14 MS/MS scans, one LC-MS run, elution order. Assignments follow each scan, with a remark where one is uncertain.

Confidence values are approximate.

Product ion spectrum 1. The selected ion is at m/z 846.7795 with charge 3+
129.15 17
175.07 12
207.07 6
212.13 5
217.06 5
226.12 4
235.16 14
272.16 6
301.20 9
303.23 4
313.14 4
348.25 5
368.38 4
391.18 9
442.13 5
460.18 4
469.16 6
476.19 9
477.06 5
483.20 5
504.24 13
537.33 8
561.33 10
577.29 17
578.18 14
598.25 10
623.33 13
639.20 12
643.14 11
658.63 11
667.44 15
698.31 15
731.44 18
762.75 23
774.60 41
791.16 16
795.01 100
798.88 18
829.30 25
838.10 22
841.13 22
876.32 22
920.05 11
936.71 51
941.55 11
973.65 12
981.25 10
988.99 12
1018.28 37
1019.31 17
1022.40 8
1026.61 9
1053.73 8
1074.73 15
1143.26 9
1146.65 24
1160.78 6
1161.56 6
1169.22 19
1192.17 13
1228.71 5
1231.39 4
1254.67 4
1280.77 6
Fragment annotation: [(175.07, "y1"), (1146.65, "y10"), (1018.28, "y18^2"), (1074.73, "y19^2"), (1143.26, "y20^2"), (762.75, "y20^3"), (391.18, "b4"), (504.24, "b5"), (667.44, "b6"), (920.05, "b17^2"), (129.15, "a2"), (226.12, "a3"), (795.01, "y14^2 or y21^3"), (936.71, "y17^2 or y8"), (841.13, "parent-H2O^3")]
Matches:
1. GVPHLYPEGVSKQPLHVSTEAHR (prob. 0.90)
Modifications: none; Explained intensity: 40%; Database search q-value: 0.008; Protein: Protein TANC1 (Tanc1, Q0VGY8); Protein's organism: Mus musculus; Order taken from the database: G1-P3, P7-Q13, P14-V17, S18-H22

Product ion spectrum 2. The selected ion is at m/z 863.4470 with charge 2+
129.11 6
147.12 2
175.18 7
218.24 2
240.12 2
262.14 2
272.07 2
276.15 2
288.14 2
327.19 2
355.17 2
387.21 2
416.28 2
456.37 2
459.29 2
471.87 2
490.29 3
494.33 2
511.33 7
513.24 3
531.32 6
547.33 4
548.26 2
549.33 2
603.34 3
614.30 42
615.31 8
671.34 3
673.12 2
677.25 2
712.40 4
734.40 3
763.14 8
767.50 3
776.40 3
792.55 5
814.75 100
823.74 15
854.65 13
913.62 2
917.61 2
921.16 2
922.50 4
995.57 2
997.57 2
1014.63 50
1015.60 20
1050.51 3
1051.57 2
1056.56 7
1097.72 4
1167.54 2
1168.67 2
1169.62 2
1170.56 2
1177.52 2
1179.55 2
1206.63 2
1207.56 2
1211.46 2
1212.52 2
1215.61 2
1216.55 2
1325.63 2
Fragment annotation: [(147.12, "y1"), (490.29, "y4"), (603.34, "y5"), (129.11, "y1-H2O"), (355.17, "b3-H2O"), (854.65, "parent-H2O^2")]
Matches:
1. KM[Oxidation]PFSYPQQITIEK (prob. 0.80)

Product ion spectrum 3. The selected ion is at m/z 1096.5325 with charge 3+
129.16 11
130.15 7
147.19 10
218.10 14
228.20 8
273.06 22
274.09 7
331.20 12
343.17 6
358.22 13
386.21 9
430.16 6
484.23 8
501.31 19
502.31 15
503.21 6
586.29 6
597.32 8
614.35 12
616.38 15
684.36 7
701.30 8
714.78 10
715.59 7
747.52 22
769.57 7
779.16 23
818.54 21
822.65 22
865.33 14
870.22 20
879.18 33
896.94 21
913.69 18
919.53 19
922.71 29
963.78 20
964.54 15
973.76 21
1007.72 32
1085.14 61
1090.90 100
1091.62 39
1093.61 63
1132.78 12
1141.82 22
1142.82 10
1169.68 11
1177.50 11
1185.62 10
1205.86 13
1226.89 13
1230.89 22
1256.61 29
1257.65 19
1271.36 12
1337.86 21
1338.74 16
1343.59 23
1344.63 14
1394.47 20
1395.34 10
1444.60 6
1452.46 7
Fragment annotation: [(147.19, "y1"), (218.10, "y2"), (331.20, "y3"), (616.38, "y6"), (747.52, "y7"), (818.54, "y8"), (919.53, "y9"), (1093.61, "y11"), (1256.61, "y12"), (1343.59, "y13"), (1444.60, "y14"), (1337.86, "y26^2"), (1394.47, "y27^2"), (273.06, "b3"), (386.21, "b4"), (501.31, "b5"), (614.35, "b6"), (701.30, "b7"), (779.16, "b15^2"), (822.65, "b16^2"), (879.18, "b17^2"), (922.71, "b18^2"), (1141.82, "b22^2"), (1271.36, "b25^2"), (129.16, "y1-H2O"), (484.23, "b5-NH3"), (597.32, "b6-NH3"), (684.36, "b7-NH3"), (870.22, "b17-H2O^2"), (913.69, "b18-H2O^2"), (1007.72, "b20-H2O^2"), (1132.78, "b22-H2O^2"), (1226.89, "b24-H2O^2"), (1090.90, "parent-H2O^3"), (1257.65, "y12 isotope"), (1344.63, "y13 isotope")]
Matches:
1. ASNLDLSKERGEQGASLSTSYSSTAMNGNLAK (prob. 0.99)
Modifications: none; Explained intensity: 65%; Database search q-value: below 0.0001; Protein: APC membrane recruitment protein 1 (Amer1, Q7TS75); Protein's organism: Mus musculus; Order taken from the database: A1-N3, K8-A15, N27-N29

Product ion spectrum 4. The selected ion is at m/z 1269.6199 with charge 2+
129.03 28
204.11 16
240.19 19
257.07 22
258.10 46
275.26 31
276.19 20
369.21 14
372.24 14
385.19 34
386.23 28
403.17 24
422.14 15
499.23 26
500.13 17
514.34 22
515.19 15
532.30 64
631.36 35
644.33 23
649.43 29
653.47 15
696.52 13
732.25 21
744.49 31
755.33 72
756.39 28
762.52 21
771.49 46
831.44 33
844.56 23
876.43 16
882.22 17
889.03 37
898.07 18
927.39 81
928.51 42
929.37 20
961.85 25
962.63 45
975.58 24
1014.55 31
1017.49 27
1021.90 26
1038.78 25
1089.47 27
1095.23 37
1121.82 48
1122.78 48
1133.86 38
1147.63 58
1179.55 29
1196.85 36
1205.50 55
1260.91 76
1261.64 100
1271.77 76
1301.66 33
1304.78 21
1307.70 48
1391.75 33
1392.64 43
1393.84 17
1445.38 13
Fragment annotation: [(275.26, "y2"), (403.17, "y3"), (532.30, "y4"), (631.36, "y5"), (744.49, "y6"), (831.44, "y7"), (1147.63, "y11"), (258.10, "b3"), (644.33, "b6"), (927.39, "b9"), (1391.75, "b13"), (696.52, "b13^2"), (898.07, "b18^2"), (129.03, "y1-H2O"), (385.19, "y3-H2O"), (514.34, "y4-H2O"), (240.19, "b3-H2O"), (1260.91, "parent-H2O^2"), (928.51, "b9 isotope")]
Matches:
1. VSATERPADFTTDASSASLVEQQK (prob. 0.99)
Modifications: none; Explained intensity: 34%; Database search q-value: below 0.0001; Protein: Death-inducer obliterator 1 (Dido1, Q8C9B9); Protein's organism: Mus musculus; Order taken from the database: V1-A3, T4-R6, P7-D9, F10-D13, A14-A17, Q23-K24

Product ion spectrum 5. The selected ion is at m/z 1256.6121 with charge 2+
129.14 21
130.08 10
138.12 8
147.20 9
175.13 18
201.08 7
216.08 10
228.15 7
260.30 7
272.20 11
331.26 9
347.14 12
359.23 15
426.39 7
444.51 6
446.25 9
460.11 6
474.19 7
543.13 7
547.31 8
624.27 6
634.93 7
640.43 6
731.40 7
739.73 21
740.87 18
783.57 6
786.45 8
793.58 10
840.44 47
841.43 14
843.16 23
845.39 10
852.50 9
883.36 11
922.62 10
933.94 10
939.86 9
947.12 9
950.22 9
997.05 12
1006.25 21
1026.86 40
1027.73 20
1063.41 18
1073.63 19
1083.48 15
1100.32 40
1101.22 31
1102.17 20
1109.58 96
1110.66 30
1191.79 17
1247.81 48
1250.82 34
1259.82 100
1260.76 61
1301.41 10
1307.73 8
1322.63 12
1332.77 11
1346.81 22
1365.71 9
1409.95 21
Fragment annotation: [(147.20, "y1"), (260.30, "y2"), (359.23, "y3"), (474.19, "y4"), (1346.81, "y13"), (731.40, "y14^2"), (939.86, "y19^2"), (1026.86, "y21^2"), (1083.48, "y22^2"), (216.08, "b2"), (347.14, "b3"), (460.11, "b4"), (547.31, "b5"), (1322.63, "b13"), (129.14, "y1-H2O"), (1247.81, "parent-H2O^2")]
Matches:
1. TNMLSSSTASADRPSSTGSSLDVLK (prob. 0.99)
Modifications: none; Explained intensity: 21%; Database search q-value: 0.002; Protein: Spindle and centriole-associated protein 1 (Spice1, Q8C804); Protein's organism: Mus musculus; Order taken from the database: T1-N2, S7-A11, P14-L21

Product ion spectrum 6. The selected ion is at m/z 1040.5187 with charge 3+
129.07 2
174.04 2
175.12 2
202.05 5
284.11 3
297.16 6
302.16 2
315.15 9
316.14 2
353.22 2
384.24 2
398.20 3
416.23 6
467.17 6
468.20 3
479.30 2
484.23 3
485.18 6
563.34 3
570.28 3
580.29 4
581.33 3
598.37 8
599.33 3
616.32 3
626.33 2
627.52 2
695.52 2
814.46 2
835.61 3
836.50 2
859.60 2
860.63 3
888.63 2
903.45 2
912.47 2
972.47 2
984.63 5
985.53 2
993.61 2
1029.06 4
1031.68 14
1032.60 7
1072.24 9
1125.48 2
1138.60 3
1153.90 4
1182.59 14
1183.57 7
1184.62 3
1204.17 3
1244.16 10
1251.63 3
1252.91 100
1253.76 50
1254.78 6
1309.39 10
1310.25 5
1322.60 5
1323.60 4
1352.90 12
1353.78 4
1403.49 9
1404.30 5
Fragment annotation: [(175.12, "y1"), (626.33, "y5"), (972.47, "y9"), (1182.59, "y11"), (1072.24, "y20^2"), (1204.17, "y22^2"), (1252.91, "y23^2"), (1309.39, "y24^2"), (1352.90, "y25^2"), (1403.49, "y26^2"), (202.05, "b2"), (315.15, "b3"), (416.23, "b4"), (616.32, "b6"), (297.16, "b3-H2O"), (398.20, "b4-H2O"), (485.18, "b5-H2O"), (598.37, "b6-H2O"), (174.04, "a2"), (1183.57, "y11 isotope")]
Matches:
1. NSLTSLPTYSSSYSQHLAPLSASTSHINR (prob. 0.99)
Modifications: none; Explained intensity: 52%; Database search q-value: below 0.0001; Protein: Leucine zipper putative tumor suppressor 3 (Lzts3, A2AHG0); Protein's organism: Mus musculus; Order taken from the database: N1-S2, T8-Y9, S10-A18, P19-L20, S21-T24, S25-N28

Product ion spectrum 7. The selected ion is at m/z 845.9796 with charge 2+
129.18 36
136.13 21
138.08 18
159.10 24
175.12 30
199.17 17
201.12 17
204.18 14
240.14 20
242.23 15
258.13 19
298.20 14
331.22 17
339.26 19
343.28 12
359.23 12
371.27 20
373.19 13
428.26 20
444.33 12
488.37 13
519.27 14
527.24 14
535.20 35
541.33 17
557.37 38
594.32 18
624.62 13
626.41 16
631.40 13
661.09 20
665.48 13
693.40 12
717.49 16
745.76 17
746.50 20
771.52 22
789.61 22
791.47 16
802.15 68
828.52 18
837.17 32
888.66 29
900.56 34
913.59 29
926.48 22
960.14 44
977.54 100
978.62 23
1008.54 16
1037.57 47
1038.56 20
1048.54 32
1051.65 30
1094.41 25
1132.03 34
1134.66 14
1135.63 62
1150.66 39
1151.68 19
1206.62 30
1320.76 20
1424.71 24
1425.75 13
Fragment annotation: [(175.12, "y1"), (331.22, "y3"), (557.37, "y5"), (771.52, "y7"), (900.56, "y8"), (1037.57, "y9"), (519.27, "y9^2"), (1150.66, "y10"), (1320.76, "y12"), (661.09, "y12^2"), (717.49, "y13^2"), (789.61, "y15^2"), (201.12, "b2"), (258.13, "b3"), (371.27, "b4"), (428.26, "b5"), (541.33, "b6"), (791.47, "b8"), (1134.66, "b11"), (240.14, "b3-H2O"), (343.28, "a4"), (626.41, "a7"), (837.17, "parent-H2O^2"), (1038.56, "y9 isotope"), (1151.68, "y10 isotope")]
Matches:
1. LSGIGILHETLPEVGR (prob. 0.99)
Modifications: none; Explained intensity: 36%; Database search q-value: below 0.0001; Order taken from the database: T10-L11, P12-E13, V14-G15

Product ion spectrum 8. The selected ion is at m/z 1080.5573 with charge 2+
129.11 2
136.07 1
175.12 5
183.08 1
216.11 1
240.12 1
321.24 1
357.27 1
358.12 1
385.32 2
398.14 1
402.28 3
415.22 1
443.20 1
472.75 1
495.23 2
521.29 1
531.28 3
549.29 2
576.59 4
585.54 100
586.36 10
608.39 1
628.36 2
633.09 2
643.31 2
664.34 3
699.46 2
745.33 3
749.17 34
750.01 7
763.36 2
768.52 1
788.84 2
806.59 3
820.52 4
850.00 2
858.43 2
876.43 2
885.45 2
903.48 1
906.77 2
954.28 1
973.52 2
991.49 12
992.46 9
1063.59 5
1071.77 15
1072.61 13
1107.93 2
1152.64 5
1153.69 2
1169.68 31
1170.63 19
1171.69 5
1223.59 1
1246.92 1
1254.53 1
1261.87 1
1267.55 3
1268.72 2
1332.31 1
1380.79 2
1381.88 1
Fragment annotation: [(175.12, "y1"), (402.28, "y3"), (1169.68, "y10"), (585.54, "y10^2"), (749.17, "y13^2"), (664.34, "b7"), (763.36, "b8"), (991.49, "b10"), (1152.64, "y10-NH3"), (1267.55, "y11-NH3"), (745.33, "b8-H2O"), (858.43, "b9-H2O"), (973.52, "b10-H2O"), (1071.77, "parent-H2O^2"), (992.46, "b10 isotope"), (1153.69, "y10-NH3 isotope"), (1170.63, "y10 isotope"), (1268.72, "y11-NH3 isotope")]
Matches:
1. GSGFSLDVIDGPISQRENLR (prob. 0.90)
Modifications: none; Explained intensity: 70%; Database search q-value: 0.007; Protein: Signal-induced proliferation-associated 1-like protein 1 (Sipa1l1, Q8C0T5); Protein's organism: Mus musculus; Order taken from the database: G1-D7, I9-D10, G11-E17, N18-L19

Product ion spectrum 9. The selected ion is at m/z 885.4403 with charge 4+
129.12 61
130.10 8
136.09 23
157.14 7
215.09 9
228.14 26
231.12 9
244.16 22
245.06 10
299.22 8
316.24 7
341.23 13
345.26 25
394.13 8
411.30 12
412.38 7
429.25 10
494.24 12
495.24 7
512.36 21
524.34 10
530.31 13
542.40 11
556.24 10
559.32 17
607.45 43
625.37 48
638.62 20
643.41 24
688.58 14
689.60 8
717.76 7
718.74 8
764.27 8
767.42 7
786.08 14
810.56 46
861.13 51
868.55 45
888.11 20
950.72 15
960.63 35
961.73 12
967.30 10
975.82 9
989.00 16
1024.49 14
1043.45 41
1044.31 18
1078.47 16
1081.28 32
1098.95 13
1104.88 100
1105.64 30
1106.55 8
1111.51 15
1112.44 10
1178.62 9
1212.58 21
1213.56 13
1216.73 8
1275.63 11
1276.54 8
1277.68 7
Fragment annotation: [(967.30, "y7"), (1024.49, "y8"), (1111.51, "y9"), (556.24, "y9^2"), (1212.58, "y10"), (688.58, "y11^2"), (950.72, "y23^3"), (989.00, "y24^3"), (1043.45, "y25^3"), (1081.28, "y26^3"), (1104.88, "y27^3"), (228.14, "b2"), (299.22, "b3"), (764.27, "b13^2"), (960.63, "b16^2"), (157.14, "y1-H2O"), (542.40, "y4-H2O"), (810.56, "y13^2 or b20^3"), (136.09, "Y immonium"), (1112.44, "y9 isotope"), (1213.56, "y10 isotope")]
Matches:
1. VKAIYDIERPDLITYEPFYTSGYEDKQER (prob. 0.90)
Modifications: none; Explained intensity: 40%; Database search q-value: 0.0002; Protein: Actin-binding LIM protein 1 (Ablim1, Q8K4G5); Protein's organism: Mus musculus; Order taken from the database: V1-K2, I7-I13, T14-E16, P17-F18, Y23-R29

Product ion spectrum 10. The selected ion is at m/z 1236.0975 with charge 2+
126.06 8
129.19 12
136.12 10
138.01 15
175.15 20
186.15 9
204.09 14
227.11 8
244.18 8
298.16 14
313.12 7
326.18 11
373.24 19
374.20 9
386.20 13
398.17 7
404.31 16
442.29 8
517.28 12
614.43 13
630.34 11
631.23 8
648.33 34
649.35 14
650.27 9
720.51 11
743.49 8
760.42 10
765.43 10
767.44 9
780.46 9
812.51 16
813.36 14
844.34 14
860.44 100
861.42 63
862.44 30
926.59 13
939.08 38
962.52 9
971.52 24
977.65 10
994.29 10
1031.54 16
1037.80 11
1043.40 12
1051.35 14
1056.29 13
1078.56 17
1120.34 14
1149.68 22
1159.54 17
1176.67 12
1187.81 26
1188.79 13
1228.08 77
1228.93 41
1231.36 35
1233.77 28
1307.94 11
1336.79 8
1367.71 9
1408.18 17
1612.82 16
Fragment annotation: [(175.15, "y1"), (373.24, "y3"), (648.33, "y6"), (860.44, "y8"), (994.29, "y18^2"), (386.20, "b3"), (614.43, "b5"), (743.49, "b6"), (844.34, "b7"), (630.34, "y6-H2O"), (1228.08, "parent-NH3^2"), (649.35, "y6 isotope"), (861.42, "y8 isotope")]
Matches:
1. NRDVEETLLQVAQDPDCGDVVR (prob. 0.90)
Modifications: none; Explained intensity: 35%; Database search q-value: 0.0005; Protein: Phosphatidate cytidylyltransferase, mitochondrial (Tamm41, Q3TUH1); Protein's organism: Mus musculus; Order taken from the database: N1-D3, L8-D14, P15-D16, C17-D19

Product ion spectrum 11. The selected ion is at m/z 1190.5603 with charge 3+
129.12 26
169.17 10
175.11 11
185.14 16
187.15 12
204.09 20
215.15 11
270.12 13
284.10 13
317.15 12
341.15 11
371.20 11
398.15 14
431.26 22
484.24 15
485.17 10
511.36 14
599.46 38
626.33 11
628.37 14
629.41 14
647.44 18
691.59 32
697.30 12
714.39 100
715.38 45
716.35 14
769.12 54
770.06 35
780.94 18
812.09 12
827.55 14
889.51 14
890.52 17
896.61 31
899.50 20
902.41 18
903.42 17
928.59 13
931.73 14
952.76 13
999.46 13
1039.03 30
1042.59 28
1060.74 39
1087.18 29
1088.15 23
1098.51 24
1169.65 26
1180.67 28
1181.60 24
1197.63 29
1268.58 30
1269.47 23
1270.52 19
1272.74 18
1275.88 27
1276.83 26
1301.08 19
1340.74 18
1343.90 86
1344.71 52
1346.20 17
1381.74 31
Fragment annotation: [(204.09, "y2"), (317.15, "y3"), (431.26, "y4"), (714.39, "y6"), (827.55, "y7"), (928.59, "y8"), (1197.63, "y11"), (1381.74, "y13"), (691.59, "y13^2"), (902.41, "b8"), (999.46, "b9"), (1098.51, "b10"), (1169.65, "b11"), (1268.58, "b12"), (129.12, "y1-H2O"), (187.15, "b2 or y2-NH3"), (599.46, "y11^2 or y5-H2O"), (1042.59, "b22-H2O^2 or y22-H2O^2"), (715.38, "y6 isotope"), (1269.47, "b12 isotope")]
Matches:
1. [Acetyl]-SGEDSEVRPVAVAEGSSNGSSGSPSPGDTLPWNLGK (prob. 0.90)
Modifications: acetylation on the N-terminus; Explained intensity: 37%; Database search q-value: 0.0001; Protein: Isoform PLEC-0,1C of Plectin (Plec, Q9QXS1-6); Protein's organism: Mus musculus; Order taken from the database: S1-R8, A13-S23, P24-S25, P26-D28, P31-W32, G35-K36

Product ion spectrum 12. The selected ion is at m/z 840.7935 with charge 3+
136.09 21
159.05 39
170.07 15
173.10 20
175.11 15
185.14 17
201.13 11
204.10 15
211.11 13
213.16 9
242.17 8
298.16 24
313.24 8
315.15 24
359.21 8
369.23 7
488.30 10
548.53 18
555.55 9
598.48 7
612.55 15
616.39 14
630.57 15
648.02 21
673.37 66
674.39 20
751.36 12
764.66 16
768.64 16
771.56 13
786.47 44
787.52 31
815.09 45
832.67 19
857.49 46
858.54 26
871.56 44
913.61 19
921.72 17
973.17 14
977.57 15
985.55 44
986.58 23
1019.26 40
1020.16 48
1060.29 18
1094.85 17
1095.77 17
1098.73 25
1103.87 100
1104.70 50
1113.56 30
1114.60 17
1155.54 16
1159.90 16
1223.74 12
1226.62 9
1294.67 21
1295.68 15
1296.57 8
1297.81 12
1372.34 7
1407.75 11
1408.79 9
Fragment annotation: [(175.11, "y1"), (359.21, "y3"), (488.30, "y4"), (616.39, "y5"), (673.37, "y6"), (786.47, "y7"), (857.49, "y8"), (985.55, "y9"), (1113.56, "y10"), (1226.62, "y11"), (1297.81, "y12"), (973.17, "y18^2"), (1060.29, "y20^2"), (1103.87, "y21^2"), (315.15, "b2"), (1223.74, "b11"), (612.55, "b11^2"), (1294.67, "b12"), (648.02, "b12^2"), (1407.75, "b13"), (768.64, "b14^2"), (832.67, "b15^2"), (598.48, "y5-H2O"), (1094.85, "y21-H2O^2"), (298.16, "b2-NH3"), (159.05, "W immonium"), (674.39, "y6 isotope"), (858.54, "y8 isotope"), (986.58, "y9 isotope"), (1114.60, "y10 isotope"), (1295.68, "b12 isotope"), (1408.79, "b13 isotope")]
Matches:
1. WQSSSPRPLALALQQALGQELAR (prob. 0.99)
Modifications: none; Explained intensity: 55%; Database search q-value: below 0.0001; Order taken from the database: W1-Q2, P6-L11, L21-A22

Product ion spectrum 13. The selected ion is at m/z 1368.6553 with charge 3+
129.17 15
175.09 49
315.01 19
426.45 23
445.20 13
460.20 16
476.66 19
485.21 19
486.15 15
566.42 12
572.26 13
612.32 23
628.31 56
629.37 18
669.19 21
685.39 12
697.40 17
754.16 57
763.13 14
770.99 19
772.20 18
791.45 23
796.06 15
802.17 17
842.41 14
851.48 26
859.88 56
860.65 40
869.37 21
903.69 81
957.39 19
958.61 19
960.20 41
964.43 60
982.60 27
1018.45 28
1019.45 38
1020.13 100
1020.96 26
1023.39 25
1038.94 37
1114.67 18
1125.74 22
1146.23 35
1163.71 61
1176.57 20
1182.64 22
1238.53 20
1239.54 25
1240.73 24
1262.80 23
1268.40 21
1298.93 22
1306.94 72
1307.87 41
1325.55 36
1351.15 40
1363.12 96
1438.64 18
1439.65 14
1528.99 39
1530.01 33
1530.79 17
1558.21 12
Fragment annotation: [(460.20, "y3"), (851.48, "y6"), (426.45, "y6^2"), (612.32, "y10^2"), (669.19, "y11^2"), (697.40, "y12^2"), (754.16, "y13^2"), (859.88, "y15^2"), (903.69, "y16^2"), (960.20, "y17^2"), (1163.71, "y21^2"), (1558.21, "y29^2"), (1125.74, "y32^3"), (1176.57, "b12-NH3"), (175.09, "y1 or b2"), (1363.12, "parent-H2O^3")]
Matches:
1. SSQNSLLSDGFGNGVAEDHNGVLSPDLGLGVDTLYDRER (prob. 0.90)
Modifications: none; Explained intensity: 33%; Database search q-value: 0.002; Protein: Tensin-3 (Tns3, Q5SSZ5); Protein's organism: Mus musculus; Order taken from the database: S1-L7, S8-G10, F11-D18, H19-V22, P25-D26, G30-T33, L34-D36, R37-R39

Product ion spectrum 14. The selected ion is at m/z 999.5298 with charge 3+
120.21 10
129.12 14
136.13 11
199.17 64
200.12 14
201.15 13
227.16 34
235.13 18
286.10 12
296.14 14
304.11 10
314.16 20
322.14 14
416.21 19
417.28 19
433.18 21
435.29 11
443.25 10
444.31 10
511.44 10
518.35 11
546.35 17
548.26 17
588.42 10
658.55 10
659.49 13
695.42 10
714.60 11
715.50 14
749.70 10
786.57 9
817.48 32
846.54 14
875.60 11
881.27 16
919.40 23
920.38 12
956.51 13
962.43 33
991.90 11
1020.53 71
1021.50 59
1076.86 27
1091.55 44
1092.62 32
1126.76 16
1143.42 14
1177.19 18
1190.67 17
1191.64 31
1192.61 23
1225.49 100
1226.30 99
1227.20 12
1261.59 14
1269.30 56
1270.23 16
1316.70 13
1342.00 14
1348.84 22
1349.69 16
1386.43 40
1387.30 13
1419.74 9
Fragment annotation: [(416.21, "y3"), (588.42, "y5"), (659.49, "y6"), (1020.53, "y9"), (1091.55, "y10"), (546.35, "y10^2"), (1190.67, "y11"), (1261.59, "y12"), (1348.84, "y13"), (1419.74, "y14"), (1076.86, "y21^2"), (1225.49, "y24^2"), (227.16, "b2"), (314.16, "b3"), (548.26, "b5"), (129.12, "y1-H2O"), (296.14, "b3-H2O"), (443.25, "b4-H2O"), (1316.70, "b13-NH3"), (199.17, "a2"), (286.10, "a3 or y2-NH3"), (817.48, "a8 or y24^3"), (136.13, "Y immonium"), (1092.62, "y10 isotope"), (1349.69, "y13 isotope")]
Matches:
1. LISFSPTVNTSVSIMASAVAPTYAGDLRK (prob. 0.99)
Modifications: none; Explained intensity: 46%; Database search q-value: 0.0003; Protein: Supervillin (Svil, Q8K4L3); Protein's organism: Mus musculus; Order taken from the database: F4-S5, P6-V8, N9-M15, P21-Y23, G25-D26, L27-K29

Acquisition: The sample material stems from Mus musculus. The study examines the order of chromatin and transcription changes during X chromosome loss of activity, induced by doxycycline-driven Xist expression in female mouse embryonic stem cells. To find HDAC3 interaction partners, anti-FLAG immunoprecipitations from endogenously 3xFLAG-tagged HDAC3 cells were compared with untagged parental cells by label-free mass spectrometry, in five replicates each. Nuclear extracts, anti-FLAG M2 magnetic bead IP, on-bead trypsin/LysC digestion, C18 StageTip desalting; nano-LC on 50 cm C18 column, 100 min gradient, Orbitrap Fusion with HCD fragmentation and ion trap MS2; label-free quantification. Recorded for this sample: strain: TX1072 female embryonic stem cell line or derived clone; material: embryonic stem cell nuclear extract; extract: anti-FLAG immunoprecipitation, on-bead digest. The digesting enzyme was trypsin. Data were collected with HCD fragmentation on Orbitrap Fusion. Fragment m/z values are accurate only to about 0.5.